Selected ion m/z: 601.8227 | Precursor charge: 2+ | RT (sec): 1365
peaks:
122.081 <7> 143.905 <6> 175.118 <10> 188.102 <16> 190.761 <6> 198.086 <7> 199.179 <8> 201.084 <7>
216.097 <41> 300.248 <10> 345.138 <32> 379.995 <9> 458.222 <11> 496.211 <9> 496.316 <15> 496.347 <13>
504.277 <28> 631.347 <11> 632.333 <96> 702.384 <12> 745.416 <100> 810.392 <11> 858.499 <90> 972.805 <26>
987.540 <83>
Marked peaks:
mz,ion
175.118,y1
504.277,y4
632.333,y5
745.416,y6
858.499,y7
987.540,y8
216.097,b2
345.138,b3
458.222,b4
198.086,b2-H2O
188.102,a2
Interpretation: NTELIQVTER (0.99)
Modifications: none
Elemental formula: C50H87N15O19
Mass error: +0.5 ppm
Matched intensity: 77%
Bond coverage: 6 of 9
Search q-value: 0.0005
Precursor neutral mass: 1201.631 Da
Stretches of unproven order: N1-T2, V7-E9

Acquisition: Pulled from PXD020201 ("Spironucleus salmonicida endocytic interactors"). The sample was obtained from Spironucleus salmonicida. Enzymatic digestion was performed using trypsin. The mass spectrometer used for acquisition was Orbitrap Fusion Lumos.